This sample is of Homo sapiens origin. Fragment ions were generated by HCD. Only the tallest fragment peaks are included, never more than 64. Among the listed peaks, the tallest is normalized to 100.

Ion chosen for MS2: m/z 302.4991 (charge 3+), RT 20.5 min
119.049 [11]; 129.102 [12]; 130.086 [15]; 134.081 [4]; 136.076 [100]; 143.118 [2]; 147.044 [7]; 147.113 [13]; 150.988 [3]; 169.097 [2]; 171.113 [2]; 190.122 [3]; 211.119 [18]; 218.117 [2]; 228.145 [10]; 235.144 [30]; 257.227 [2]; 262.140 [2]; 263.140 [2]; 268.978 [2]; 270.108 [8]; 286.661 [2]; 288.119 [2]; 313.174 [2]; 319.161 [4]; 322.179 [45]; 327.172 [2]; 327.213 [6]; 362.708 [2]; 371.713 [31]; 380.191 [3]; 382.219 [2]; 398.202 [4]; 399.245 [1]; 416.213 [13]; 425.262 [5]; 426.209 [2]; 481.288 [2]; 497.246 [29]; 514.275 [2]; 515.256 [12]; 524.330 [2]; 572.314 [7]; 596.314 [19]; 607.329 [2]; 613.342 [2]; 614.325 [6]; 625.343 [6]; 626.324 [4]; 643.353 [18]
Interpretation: YVARPGDK
Certainty: very strong, 99%
Modified residues: none
Chemical formula: C40H64N12O12
Monoisotopic mass: 904.4767 Da
Precursor error: -1.3 ppm
Matched intensity: 71%
Fragment assignments:
119.049 [11] none; 129.102 [12] y1-H2O; 130.086 [15] y1-NH3; 134.081 [4] none; 136.076 [100] imm(Y); 143.118 [2] VA-CO internal; 147.044 [7] none; 147.113 [13] y1; 150.988 [3] none; 169.097 [2] none; 171.113 [2] VA internal; 190.122 [3] none; 211.119 [18] none; 218.117 [2] none; 228.145 [10] AR internal; 235.144 [30] a2; 257.227 [2] none; 262.140 [2] y2; 263.140 [2] b2; 268.978 [2] none; 270.108 [8] PGD internal; 286.661 [2] y5++; 288.119 [2] none; 313.174 [2] y6-H2O++; 319.161 [4] y3; 322.179 [45] y6++; 327.172 [2] none; 327.213 [6] VAR internal; 362.708 [2] y7-H2O++; 371.713 [31] y7++; 380.191 [3] b7++; 382.219 [2] ARPG internal; 398.202 [4] y4-H2O; 399.245 [1] none; 416.213 [13] y4; 425.262 [5] none; 426.209 [2] RPGD internal; 481.288 [2] none; 497.246 [29] none; 514.275 [2] none; 515.256 [12] none; 524.330 [2] none; 572.314 [7] y5; 596.314 [19] none; 607.329 [2] none; 613.342 [2] none; 614.325 [6] none; 625.343 [6] y6-H2O; 626.324 [4] y6-NH3; 643.353 [18] y6